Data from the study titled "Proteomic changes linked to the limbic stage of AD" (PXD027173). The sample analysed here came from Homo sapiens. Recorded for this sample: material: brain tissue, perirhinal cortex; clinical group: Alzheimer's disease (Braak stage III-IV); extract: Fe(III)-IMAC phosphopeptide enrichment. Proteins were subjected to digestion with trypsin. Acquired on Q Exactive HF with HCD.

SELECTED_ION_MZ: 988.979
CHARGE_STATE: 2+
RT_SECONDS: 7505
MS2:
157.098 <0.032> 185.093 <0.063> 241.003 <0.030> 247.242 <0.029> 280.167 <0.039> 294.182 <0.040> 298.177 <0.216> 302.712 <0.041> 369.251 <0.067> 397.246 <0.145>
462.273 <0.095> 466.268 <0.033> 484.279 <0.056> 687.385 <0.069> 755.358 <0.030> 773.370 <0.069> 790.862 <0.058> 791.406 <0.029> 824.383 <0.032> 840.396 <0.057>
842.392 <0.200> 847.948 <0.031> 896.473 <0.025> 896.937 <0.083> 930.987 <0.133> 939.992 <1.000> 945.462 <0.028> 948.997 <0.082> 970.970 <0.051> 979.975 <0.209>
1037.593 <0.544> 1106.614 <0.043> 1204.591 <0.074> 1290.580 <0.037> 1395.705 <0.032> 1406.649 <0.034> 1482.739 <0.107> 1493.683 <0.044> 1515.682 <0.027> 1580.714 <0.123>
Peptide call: SPLVSSSDS[+79.9663]PPRPQPAFK
Est. probability: 0.99
Mods: phosphorylation on S9; Elemental formula: C84H134N23O30P; Calculated mass: 1975.9405 Da; Explained intensity: 90%; Cleavages seen: 11 of 17; Taxon: Homo sapiens; Order taken from the database: S7-D8, P10-R12, P13-Q14, P15-A16, F17-K18
Peak annotations:
157.098 a(2)
185.093 b(2)
280.167 b(3)-H2O
294.182 y(2)
298.177 b(3)
369.251 a(4)
397.246 b(4)
462.273 y(4)
466.268 b(5)-H2O
484.279 b(5)
687.385 y(6)
755.358 b(8)-H2O
773.370 b(8)
790.862 y(14)²⁺
791.406 y(15)-H3PO4²⁺
840.396 y(15)²⁺
842.392 b(16)²⁺
847.948 y(16)-H3PO4²⁺
896.473 y(17)-H3PO4²⁺
896.937 y(16)²⁺
939.992 p-H3PO4²⁺
945.462 y(17)²⁺
979.975 p-H2O²⁺
1037.593 y(9)
1106.614 y(10)-H3PO4
1204.591 y(10)
1290.580 b(12)
1395.705 y(13)-H3PO4
1406.649 y(12)
1482.739 y(14)-H3PO4
1493.683 y(13)
1515.682 b(14)
1580.714 y(14)